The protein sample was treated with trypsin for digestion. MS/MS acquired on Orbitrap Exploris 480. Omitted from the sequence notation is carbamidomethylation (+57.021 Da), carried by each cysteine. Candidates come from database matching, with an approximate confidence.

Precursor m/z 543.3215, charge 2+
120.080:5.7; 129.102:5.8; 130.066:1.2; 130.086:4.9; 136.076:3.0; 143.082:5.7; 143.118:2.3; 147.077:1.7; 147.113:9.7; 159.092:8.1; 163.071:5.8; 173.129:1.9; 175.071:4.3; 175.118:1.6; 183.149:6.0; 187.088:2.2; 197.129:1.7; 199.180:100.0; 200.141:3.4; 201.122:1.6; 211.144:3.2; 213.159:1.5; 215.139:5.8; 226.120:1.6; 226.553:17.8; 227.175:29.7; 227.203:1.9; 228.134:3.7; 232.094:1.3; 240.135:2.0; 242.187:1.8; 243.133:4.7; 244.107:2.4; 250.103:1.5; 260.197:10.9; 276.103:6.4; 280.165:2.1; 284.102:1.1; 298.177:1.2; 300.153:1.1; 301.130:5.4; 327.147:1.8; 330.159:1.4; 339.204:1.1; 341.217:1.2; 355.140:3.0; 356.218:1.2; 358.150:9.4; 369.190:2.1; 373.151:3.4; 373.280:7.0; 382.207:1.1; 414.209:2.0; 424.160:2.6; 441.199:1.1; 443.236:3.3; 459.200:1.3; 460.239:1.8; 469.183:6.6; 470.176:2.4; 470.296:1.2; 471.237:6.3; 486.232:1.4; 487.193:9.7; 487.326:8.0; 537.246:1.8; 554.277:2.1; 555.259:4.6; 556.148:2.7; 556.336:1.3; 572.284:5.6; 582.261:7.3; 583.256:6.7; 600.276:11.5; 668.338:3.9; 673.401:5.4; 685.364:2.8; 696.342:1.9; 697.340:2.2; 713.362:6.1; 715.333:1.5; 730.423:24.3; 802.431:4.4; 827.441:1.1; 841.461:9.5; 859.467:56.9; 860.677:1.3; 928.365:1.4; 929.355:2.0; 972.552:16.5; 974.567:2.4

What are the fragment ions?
[(147.113, "y1"), (260.197, "y2"), (373.280, "y3"), (487.326, "y4"), (673.401, "y5"), (730.423, "y6"), (859.467, "y7"), (972.552, "y8"), (227.175, "b2"), (356.218, "b3"), (713.362, "b6"), (129.102, "y1-H2O"), (130.086, "y1-NH3"), (242.187, "y2-H2O"), (470.296, "y4-NH3"), (841.461, "y7-H2O"), (696.342, "b6-NH3"), (199.180, "a2"), (685.364, "a6"), (200.141, "NI-CO internal"), (215.139, "LE-CO internal"), (228.134, "NI internal"), (243.133, "LE internal"), (244.107, "GW internal"), (300.153, "LEG internal"), (301.130, "WN internal"), (341.217, "NIL internal"), (355.140, "EGW-H2O internal"), (358.150, "GWN internal"), (373.151, "EGW internal"), (471.237, "GWNI internal"), (486.232, "LEGW internal"), (487.193, "EGWN internal"), (159.092, "imm W")]

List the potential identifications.
* LLEGWNILK [very high, 99%]

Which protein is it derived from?
Methionine--tRNA ligase (metG, A0ABX5QQR1), residues 485 to 493.

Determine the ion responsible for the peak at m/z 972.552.
The peak at m/z 972.552 belongs to y8, i.e. the last 8 residues (LEGWNILK), charge 1+.

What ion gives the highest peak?
The peak at m/z 199.180 is the ion a2, which here means the first 2 residues (LL), charge 1+, minus CO.

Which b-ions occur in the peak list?
b2, b3 and b6.